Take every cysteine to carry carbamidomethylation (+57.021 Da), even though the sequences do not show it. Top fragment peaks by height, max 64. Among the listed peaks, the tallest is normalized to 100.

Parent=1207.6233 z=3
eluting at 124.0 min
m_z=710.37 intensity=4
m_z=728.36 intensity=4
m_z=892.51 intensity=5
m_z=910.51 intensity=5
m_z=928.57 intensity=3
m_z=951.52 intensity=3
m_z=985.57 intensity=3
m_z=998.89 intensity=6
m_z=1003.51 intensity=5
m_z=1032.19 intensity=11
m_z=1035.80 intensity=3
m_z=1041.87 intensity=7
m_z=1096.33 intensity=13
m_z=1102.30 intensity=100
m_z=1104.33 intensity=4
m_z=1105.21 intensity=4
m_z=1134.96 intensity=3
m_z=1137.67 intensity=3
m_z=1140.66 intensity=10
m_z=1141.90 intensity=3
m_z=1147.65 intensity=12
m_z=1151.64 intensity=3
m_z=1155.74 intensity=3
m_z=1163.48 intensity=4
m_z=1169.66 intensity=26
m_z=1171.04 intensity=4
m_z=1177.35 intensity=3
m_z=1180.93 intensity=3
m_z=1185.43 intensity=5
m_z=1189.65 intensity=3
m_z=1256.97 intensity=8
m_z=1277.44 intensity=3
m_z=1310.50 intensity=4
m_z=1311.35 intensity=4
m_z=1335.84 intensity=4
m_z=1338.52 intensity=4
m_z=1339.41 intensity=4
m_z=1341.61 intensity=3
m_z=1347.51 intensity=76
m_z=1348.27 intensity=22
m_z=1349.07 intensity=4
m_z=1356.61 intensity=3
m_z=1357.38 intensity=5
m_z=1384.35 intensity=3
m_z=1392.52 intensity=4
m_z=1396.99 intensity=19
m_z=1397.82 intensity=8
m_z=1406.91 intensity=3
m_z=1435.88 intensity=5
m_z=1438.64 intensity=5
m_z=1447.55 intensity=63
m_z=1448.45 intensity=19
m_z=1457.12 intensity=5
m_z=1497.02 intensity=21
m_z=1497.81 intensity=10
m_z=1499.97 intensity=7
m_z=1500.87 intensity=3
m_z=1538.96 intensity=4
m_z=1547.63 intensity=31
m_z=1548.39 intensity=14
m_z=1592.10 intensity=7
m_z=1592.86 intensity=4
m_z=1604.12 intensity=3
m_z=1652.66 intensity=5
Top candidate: DSDPITVTVPVEVSRKNPKFMETVAEKALQEY
Probability correct: 99%
Modifications: none
Formula: C160H258N40O53S
Calculated mass: 3619.8444 Da
Precursor error: +1.0 ppm
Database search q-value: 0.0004
From protein: Clusterin (CLU, P10909)
Position in protein: 411-442
Residues the ladder does not order: P4-I5, P10-E22, T23-V24, A25-E26, A28-E31
Peak assignments: 951.52 y8 | 1151.64 y10 | 1347.51 y23++ | 1396.99 y24++ | 1447.55 y25++ | 1497.02 y26++ | 1547.63 y27++ | 1102.30 y29+++ | 1140.66 y30+++ | 1169.66 y31+++ | 728.36 b7 | 928.57 b9 | 1435.88 b26++ | 1499.97 b27++ | 1147.65 b31+++ | 710.37 b7-H2O | 1032.19 b19++ or y27+++

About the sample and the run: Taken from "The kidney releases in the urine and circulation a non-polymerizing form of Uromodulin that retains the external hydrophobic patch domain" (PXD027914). The sample material stems from Homo sapiens. Sample details: method: Orbitrap Fusion Lumos, chymotrypsin digest, CID. The protein sample was treated with chymotrypsin for digestion. Ions fragmented via CID. Fragment tolerance: 0.5 m/z.